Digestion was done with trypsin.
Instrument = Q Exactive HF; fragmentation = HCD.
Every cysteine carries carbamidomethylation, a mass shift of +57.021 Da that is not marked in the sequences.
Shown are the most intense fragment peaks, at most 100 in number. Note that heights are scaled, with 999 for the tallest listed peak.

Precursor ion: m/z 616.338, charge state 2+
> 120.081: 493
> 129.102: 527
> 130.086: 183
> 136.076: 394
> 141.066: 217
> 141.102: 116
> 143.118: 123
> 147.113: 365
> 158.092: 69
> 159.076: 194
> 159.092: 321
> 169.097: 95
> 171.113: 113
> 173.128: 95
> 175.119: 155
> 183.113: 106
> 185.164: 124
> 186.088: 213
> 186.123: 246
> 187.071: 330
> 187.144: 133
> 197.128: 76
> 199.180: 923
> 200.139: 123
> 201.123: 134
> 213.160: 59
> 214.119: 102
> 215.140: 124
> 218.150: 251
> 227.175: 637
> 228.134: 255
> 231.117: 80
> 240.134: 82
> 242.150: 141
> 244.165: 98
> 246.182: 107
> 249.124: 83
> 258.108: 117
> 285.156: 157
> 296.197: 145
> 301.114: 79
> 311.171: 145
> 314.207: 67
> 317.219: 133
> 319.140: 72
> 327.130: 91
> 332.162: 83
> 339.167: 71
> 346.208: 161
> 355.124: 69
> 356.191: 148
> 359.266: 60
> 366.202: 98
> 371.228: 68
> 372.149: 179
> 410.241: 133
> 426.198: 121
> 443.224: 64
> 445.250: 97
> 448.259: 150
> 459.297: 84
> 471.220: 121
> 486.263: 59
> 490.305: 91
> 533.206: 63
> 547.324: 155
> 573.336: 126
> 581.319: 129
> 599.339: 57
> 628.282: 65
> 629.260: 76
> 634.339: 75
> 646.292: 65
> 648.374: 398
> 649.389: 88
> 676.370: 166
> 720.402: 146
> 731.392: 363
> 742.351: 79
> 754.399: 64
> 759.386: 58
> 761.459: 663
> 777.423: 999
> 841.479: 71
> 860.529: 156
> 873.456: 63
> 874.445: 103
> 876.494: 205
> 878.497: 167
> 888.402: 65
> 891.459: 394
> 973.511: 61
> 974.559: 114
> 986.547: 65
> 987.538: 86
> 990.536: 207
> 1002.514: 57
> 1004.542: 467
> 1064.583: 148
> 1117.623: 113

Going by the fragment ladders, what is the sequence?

Precursor m/z = 616.338, charge = 2+, neutral mass = 1230.661 Da.

Stepping through the y ions from the C-terminus, beginning from water plus a proton (19.018):
y1 147.113: +128.095 = K
y2 218.150: +71.037 = A
y3 317.219: +99.069 = V
y4 448.259: +131.040 = M
y5 547.324: +99.065 = V
y6 648.374: +101.050 = T
y7 761.459: +113.085 = L/I
y8 860.529: +99.070 = V
y9 974.559: +114.030 = N
Last y ion to MH+: 257.11 = a gap, perhaps A + W, or E + Q

From the N-terminus, the b series, with one proton (1.007) as its origin:
b(n) 187.071: +186.064 = a gap, perhaps W, or A + D, or E + G
b(n) 258.108: +71.037 = A
b(n) 372.149: +114.041 = N
b(n) 471.220: +99.071 = V

So far the sequence reads (186.064 Da)ANVLTVMVAK, with masses in place of the unread parts. I and L are not distinguished.

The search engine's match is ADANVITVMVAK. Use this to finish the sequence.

AD weighs 186.064, for the gap of 186.064.
Calculated mass 1230.664 Da; observed 1230.661 Da.

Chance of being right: 99%
Peak identities:
y1-H2O 129.102
y1-NH3 130.086
y1 147.113
a2 159.076
b2 187.071
y2-H2O 200.139
y2-NH3 201.123
y2 218.150
b3 258.108
int(ANV) 285.156
int(VIT-H2O) 296.197
int(DAN) 301.114
int(VIT) 314.207
y3 317.219
int(TVM) 332.162
b4-NH3 355.124
b4 372.149
a5 443.224
int(ITVM) 445.250
y4 448.259
b5 471.220
y5 547.324
y6 648.374
y7 761.459
y8 860.529
y9 974.559